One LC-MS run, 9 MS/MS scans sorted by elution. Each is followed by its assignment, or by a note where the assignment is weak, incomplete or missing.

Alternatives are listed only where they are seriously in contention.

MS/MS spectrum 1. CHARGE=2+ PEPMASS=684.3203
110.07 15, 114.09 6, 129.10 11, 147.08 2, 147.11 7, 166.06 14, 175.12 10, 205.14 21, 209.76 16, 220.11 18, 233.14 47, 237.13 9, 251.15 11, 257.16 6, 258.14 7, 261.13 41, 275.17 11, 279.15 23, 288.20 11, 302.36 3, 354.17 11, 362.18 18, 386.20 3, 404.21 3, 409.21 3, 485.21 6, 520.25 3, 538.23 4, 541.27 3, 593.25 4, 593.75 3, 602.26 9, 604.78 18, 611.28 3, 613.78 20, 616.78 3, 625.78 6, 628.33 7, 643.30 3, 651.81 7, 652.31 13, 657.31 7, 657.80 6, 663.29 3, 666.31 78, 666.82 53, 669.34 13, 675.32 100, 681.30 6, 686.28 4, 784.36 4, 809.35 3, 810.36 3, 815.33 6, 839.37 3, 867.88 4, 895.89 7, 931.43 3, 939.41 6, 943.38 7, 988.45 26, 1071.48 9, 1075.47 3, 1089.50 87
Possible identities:
* [+42.0106]-VHTGFDQHEQK 99%
Fragment ions: 147.11: y1+ +K; 275.17: y2+ +Q; 404.21: y3+ +E; 541.27: y4+ +H; 669.34: y5+ +Q; 784.36: y6+ +D; 931.43: y7+ +F; 988.45: y8+ +G; 1089.50: y9+ +T; 613.78: y10++ +H; 279.15: b2+ +[+42.0106]-VH; 129.10: y1-H2O+; 257.16: y2-H2O+; 258.14: y2-NH3+; 386.20: y3-H2O+; 652.31: y5-NH3+; 604.78: y10-H2O++; 261.13: b2-H2O+; 362.18: b3-H2O+; 681.30: b6-H2O+; 1075.47: b9-H2O+; 538.23: b9-H2O++; 602.26: b10-H2O++; 114.09: a1+; 251.15: a2+; 675.32: precursor-H2O++; 110.07: imm. H

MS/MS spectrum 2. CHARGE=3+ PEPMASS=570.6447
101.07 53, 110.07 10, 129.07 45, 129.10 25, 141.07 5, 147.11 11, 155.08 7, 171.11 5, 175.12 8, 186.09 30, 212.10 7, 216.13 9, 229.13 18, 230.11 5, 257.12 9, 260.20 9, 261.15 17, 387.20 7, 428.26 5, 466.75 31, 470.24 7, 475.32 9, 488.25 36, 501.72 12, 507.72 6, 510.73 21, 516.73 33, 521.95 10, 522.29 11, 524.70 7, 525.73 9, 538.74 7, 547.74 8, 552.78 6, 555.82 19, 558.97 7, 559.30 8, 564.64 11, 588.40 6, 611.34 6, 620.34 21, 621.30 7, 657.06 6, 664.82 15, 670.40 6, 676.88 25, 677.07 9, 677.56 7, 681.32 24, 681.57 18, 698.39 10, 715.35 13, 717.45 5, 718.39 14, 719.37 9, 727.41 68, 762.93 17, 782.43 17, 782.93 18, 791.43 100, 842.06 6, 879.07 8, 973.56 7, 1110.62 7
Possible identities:
* GAGATLEHQQEISKIK 99%
Fragment ions: 147.11: y1+ +K; 260.20: y2+ +I; 475.32: y4+ +SK; 588.40: y5+ +I; 717.45: y6+ +E; 973.56: y8+ +QQ; 1110.62: y9+ +H; 555.82: y9++; 620.34: y10++ +E; 676.88: y11++ +L; 727.41: y12++ +T; 762.93: y13++ +A; 791.43: y14++ +G; 129.07: b2+ +GA; 186.09: b3+ +G; 257.12: b4+ +A; 129.10: y1-H2O+; 611.34: y10-H2O++; 782.43: y14-H2O++; 782.93: y14-NH3++; 101.07: a2+; 229.13: a4+; 564.64: precursor-H2O+++; 212.10: int. GAT-H2O; 216.13: int. SK; 230.11: int. GAT; 110.07: imm. H

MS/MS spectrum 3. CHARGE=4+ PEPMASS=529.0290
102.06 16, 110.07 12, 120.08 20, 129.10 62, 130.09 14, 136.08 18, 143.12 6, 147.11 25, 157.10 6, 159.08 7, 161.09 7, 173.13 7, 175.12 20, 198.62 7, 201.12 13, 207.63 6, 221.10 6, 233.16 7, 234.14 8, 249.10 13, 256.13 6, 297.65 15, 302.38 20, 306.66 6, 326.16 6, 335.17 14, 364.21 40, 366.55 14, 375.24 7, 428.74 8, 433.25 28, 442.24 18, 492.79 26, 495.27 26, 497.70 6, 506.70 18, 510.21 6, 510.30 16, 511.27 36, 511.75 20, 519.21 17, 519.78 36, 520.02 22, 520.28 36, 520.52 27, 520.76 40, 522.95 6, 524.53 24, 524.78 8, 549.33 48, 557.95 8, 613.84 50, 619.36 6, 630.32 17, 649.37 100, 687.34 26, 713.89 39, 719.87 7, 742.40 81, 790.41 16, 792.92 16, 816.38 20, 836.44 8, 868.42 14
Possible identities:
* RSPTSTGEAELKEERLPGR 99%
Fragment ions: 175.12: y1+ +R; 364.21: y6++; 428.74: y7++ +E; 492.79: y8++ +K; 549.33: y9++ +L; 366.55: y9+++; 613.84: y10++ +E; 649.37: y11++ +A; 433.25: y11+++; 713.89: y12++ +E; 742.40: y13++ +G; 495.27: y13+++; 792.92: y14++ +T; 836.44: y15++ +S; 442.24: b4+; 630.32: b6+ +ST; 687.34: b7+ +G; 816.38: b8+ +E; 557.95: b15+++; 511.27: b5-H2O+; 256.13: b5-H2O++; 306.66: b6-H2O++; 335.17: b7-H2O++; 524.53: precursor-H2O++++; 524.78: precursor-NH3++++; 159.08: int. TG; 102.06: imm. E

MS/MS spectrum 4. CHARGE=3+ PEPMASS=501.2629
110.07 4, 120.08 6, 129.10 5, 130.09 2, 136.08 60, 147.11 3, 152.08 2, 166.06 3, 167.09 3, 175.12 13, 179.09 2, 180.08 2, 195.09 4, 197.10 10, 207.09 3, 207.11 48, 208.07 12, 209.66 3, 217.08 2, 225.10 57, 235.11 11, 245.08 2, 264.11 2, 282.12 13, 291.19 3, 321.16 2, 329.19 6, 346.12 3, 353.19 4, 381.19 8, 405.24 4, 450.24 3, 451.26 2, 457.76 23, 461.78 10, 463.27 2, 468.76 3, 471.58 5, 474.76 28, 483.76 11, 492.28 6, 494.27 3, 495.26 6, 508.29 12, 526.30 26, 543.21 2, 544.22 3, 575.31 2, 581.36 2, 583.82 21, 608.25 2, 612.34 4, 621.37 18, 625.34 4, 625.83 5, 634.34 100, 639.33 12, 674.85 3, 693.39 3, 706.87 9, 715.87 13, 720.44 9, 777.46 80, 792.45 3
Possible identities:
* AYTDELVELHRR 99%
Fragment ions: 175.12: y1+ +R; 581.36: y4+ +LHR; 291.19: y4++; 405.24: y6++ +VE; 461.78: y7++ +L; 526.30: y8++ +E; 583.82: y9++ +D; 634.34: y10++ +T; 715.87: y11++ +Y; 235.11: b2+ +AY; 451.26: y3-NH3+; 792.45: y6-NH3+; 575.31: y9-NH3++; 625.34: y10-H2O++; 625.83: y10-NH3++; 706.87: y11-H2O++; 207.11: a2+; 495.26: precursor-H2O+++; 217.08: int. TD; 245.08: int. DE; 346.12: int. TDE; 110.07: imm. H; 136.08: imm. Y

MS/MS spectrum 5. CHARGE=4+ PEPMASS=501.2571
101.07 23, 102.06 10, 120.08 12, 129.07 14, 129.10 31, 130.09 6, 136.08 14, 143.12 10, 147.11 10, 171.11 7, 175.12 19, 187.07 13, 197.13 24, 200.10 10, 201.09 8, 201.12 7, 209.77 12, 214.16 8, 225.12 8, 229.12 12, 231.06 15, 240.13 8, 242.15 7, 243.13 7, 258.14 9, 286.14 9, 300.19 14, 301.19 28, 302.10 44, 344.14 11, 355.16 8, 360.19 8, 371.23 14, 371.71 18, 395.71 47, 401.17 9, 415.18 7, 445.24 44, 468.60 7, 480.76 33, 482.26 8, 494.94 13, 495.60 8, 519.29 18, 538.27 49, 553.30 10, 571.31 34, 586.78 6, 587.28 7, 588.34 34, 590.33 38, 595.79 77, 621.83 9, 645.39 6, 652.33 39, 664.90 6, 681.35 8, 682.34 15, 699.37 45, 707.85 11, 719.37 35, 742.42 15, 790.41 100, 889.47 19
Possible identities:
* KELEAQLDDAVAEASKER 99%
Fragment ions: 175.12: y1+ +R; 519.29: y4+ +SKE; 590.33: y5+ +A; 719.37: y6+ +E; 360.19: y6++; 790.41: y7+ +A; 395.71: y7++; 889.47: y8+ +V; 445.24: y8++; 480.76: y9++ +A; 538.27: y10++ +D; 595.79: y11++ +D; 652.33: y12++ +L; 258.14: b2+ +KE; 571.31: b5+ +LEA; 699.37: b6+ +Q; 586.78: y11-H2O++; 707.85: y13-NH3++; 240.13: b2-H2O+; 482.26: b4-H2O+; 553.30: b5-H2O+; 681.35: b6-H2O+; 682.34: b6-NH3+; 143.12: int. AV-CO; 171.11: int. AV; 187.07: int. DA; 200.10: int. AQ; 201.09: int. EA; 201.12: int. LD-CO; 214.16: int. QL-CO; 225.12: int. EL-H2O; 229.12: int. LD; 231.06: int. DD; 242.15: int. QL; 243.13: int. EL; 286.14: int. DAV; 302.10: int. DDA; 344.14: int. LDD; 401.17: int. DDAV; 415.18: int. LDDA; 101.07: imm. Q; 102.06: imm. E; 587.28: y11-H2O++ M+1

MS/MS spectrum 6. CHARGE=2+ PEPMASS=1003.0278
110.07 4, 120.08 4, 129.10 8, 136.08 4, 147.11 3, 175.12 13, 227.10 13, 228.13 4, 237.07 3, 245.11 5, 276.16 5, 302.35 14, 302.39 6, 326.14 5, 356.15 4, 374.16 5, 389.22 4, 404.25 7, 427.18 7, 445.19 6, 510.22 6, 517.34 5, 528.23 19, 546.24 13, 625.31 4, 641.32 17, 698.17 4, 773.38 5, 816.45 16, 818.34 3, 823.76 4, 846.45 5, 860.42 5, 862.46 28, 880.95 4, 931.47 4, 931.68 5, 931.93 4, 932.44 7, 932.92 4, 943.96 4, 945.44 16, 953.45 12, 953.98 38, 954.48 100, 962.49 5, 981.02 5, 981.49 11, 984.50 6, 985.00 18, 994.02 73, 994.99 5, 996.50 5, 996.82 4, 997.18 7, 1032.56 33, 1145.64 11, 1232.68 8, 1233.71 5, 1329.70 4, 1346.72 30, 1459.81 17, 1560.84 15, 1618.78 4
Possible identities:
* [+42.0106]-TTEATLNSLGISEELKEK 90%
Fragment ions: 147.11: y1+ +K; 276.16: y2+ +E; 404.25: y3+ +K; 517.34: y4+ +L; 862.46: y7+ +SEE; 1032.56: y9+ +GI; 1145.64: y10+ +L; 1232.68: y11+ +S; 1346.72: y12+ +N; 1459.81: y13+ +L; 1560.84: y14+ +T; 816.45: y15++ +A; 245.11: b2+ +[+42.0106]-TT; 374.16: b3+ +E; 445.19: b4+ +A; 546.24: b5+ +T; 773.38: b7+ +LN; 129.10: y1-H2O+; 1329.70: y12-NH3+; 227.10: b2-H2O+; 356.15: b3-H2O+; 427.18: b4-H2O+; 528.23: b5-H2O+; 641.32: b6-H2O+; 994.02: precursor-H2O++; 228.13: int. LN

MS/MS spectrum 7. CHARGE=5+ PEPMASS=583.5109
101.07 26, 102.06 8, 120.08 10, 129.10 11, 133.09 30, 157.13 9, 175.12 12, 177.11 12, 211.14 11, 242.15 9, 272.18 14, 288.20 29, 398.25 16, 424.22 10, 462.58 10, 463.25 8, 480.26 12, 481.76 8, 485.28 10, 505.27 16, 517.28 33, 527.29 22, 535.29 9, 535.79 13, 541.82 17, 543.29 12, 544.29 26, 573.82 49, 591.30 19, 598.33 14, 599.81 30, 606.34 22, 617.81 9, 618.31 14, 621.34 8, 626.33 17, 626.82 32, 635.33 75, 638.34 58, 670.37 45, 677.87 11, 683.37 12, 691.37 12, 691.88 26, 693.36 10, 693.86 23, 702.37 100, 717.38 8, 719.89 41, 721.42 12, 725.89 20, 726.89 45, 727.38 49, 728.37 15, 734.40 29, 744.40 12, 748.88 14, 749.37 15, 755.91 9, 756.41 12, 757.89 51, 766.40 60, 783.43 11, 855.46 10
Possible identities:
* RLQEAEKQSQALQQELAM[+15.9949]LREELR 99%
Fragment ions: 175.12: y1+ +R; 288.20: y2+ +L; 481.76: y7++; 517.28: y8++ +A; 573.82: y9++ +L; 638.34: y10++ +E; 702.37: y11++ +Q; 766.40: y12++ +Q; 398.25: b3+ +RLQ; 527.29: b4+ +E; 598.33: b5+ +A; 727.38: b6+ +E; 855.46: b7+ +K; 535.79: b9++ +QS; 599.81: b10++ +Q; 635.33: b11++ +A; 691.88: b12++ +L; 755.91: b13++ +Q; 485.28: y8-CH4SO++; 541.82: y9-CH4SO++; 606.34: y10-CH4SO++; 670.37: y11-CH4SO++; 693.36: y11-H2O++; 693.86: y11-NH3++; 734.40: y12-CH4SO++; 757.89: y12-NH3++; 591.30: b10-NH3++; 626.33: b11-H2O++; 626.82: b11-NH3++; 683.37: b12-NH3++; 242.15: int. LQ; 101.07: imm. Q; 102.06: imm. E; 756.41: b13++ M+1

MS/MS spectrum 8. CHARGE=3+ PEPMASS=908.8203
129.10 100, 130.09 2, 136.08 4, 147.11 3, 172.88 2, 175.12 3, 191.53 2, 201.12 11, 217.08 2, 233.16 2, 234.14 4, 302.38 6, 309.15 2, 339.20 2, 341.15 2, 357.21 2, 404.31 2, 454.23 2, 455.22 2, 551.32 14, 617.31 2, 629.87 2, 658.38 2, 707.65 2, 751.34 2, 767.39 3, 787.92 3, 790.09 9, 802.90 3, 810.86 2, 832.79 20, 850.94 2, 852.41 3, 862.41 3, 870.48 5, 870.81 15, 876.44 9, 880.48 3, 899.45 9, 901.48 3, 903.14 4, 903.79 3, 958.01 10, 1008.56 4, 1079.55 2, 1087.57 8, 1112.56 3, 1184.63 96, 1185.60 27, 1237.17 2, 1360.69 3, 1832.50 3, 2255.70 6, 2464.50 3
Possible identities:
* DLKPENILLDEEGHIKLTDFGLSK 65%
* DLKPENILLDEEGHIKITDFGLSK 20%
Leucine and isoleucine cannot be told apart here.
Fragment ions (best match): 147.11: y1+ +K; 234.14: y2+ +S; 551.32: y5+ +FGL; 767.39: y7+ +TD; 880.48: y8+ +L; 1008.56: y9+ +K; 629.87: y11++ +HI; 658.38: y12++ +G; 901.48: y16++; 958.01: y17++ +L; 1184.63: y21++; 790.09: y21+++; 832.79: y22+++ +K; 870.48: y23+++ +L; 357.21: b3+ +DLK; 1087.57: b19++; 129.10: y1-H2O+; 130.09: y1-NH3+; 339.20: b3-H2O+; 1237.17: b22-H2O++; 201.12: a2+; 903.14: precursor-NH3+++; 454.23: int. PENI

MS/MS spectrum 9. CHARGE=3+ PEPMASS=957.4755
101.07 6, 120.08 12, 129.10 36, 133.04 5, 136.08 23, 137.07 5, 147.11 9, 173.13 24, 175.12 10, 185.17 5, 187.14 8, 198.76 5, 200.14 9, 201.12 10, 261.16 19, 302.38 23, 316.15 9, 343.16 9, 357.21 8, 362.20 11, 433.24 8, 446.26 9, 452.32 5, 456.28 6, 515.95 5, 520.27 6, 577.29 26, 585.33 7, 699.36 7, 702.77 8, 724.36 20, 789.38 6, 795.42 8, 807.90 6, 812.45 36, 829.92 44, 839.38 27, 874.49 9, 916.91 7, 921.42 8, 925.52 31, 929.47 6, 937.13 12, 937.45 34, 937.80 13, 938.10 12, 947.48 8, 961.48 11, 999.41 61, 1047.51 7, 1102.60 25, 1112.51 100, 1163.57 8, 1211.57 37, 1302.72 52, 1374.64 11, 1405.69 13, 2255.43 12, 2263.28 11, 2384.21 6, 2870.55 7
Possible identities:
* DLKVENILLNDGGNYVLC[+57.0215]DFGSATNK picked at isotope +1 90%
Fragment ions: 147.11: y1+ +K; 261.16: y2+ +N; 362.20: y3+ +T; 433.24: y4+ +A; 520.27: y5+ +S; 577.29: y6+ +G; 724.36: y7+ +F; 839.38: y8+ +D; 999.41: y9+ +C[+57.0215]; 1112.51: y10+ +L; 1211.57: y11+ +V; 1374.64: y12+ +Y; 357.21: b3+ +DLK; 456.28: b4+ +V; 585.33: b5+ +E; 699.36: b6+ +N; 812.45: b7+ +I; 925.52: b8+ +L; 829.92: b15++; 129.10: y1-H2O+; 795.42: b7-NH3+; 201.12: a2+; 343.16: int. VEN; 120.08: imm. F; 133.04: imm. C(cam); 136.08: imm. Y

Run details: The sample was obtained from Homo sapiens. BT-474 cell lysates digested; full proteome fractionated by hydrophilic strong anion exchange (24 fractions) and phosphopeptides enriched and fractionated (4 fractions); LC-MS/MS on a Q Exactive. Experimental condition: material: cultured breast cancer cells. Digestion of the proteins employed trypsin. Fragmentation was carried out by HCD.